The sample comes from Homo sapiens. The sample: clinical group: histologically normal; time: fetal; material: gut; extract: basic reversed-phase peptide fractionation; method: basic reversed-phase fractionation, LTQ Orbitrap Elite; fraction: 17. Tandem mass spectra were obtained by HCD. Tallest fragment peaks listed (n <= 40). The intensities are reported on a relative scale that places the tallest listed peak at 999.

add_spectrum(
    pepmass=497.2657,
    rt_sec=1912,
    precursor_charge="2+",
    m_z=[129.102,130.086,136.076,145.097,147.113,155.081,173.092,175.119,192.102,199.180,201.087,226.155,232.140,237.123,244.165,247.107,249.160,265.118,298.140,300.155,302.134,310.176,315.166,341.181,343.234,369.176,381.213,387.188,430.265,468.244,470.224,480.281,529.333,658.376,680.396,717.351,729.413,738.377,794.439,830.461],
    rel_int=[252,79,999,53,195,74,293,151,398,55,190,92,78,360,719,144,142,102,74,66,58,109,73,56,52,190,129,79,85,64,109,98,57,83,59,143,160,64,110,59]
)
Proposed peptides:
1. YTAEVSVPK (0.99)
Elemental formula: C45H72N10O15 | Calculated monoisotopic mass: 992.5179 Da | Error: -1.0 ppm | Matched intensity: 67% | Neutral mass: 992.517 Da
Peak assignments: y1-H2O+ (129.102) | y1-NH3+ (130.086) | immonium Y (136.076) | internal TA-CO (145.097) | y1+ (147.113) | internal TA-H2O (155.081) | internal TA (173.092) | internal AE (201.087) | y2-H2O+ (226.155) | a2+ (237.123) | y2+ (244.165) | b2-H2O+ (247.107) | b2+ (265.118) | internal AEV (300.155) | internal TAE (302.134) | y3+ (343.234) | internal AEVS (387.188) | y4+ (430.265) | y5+ (529.333) | y6+ (658.376) | y7+ (729.413) | y8+ (830.461)